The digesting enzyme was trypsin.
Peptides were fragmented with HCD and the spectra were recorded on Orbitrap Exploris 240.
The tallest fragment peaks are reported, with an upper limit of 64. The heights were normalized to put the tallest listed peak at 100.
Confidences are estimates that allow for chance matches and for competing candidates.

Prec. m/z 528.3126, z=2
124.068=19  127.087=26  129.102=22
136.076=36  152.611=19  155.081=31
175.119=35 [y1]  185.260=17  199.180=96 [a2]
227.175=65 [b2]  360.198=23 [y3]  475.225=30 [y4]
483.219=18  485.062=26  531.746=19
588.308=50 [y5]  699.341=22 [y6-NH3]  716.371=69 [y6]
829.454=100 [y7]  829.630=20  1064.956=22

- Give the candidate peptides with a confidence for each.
  ILLQIDNAR (prob. 90%); else LLLQIDNAR (prob. 10%)

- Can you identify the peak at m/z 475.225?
  The peak at m/z 475.225 is assigned to y4, which represents the last 4 residues (DNAR), charge 1+.

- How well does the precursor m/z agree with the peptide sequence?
  Theoretical m/z = 528.3140, thus error = -2.7 ppm.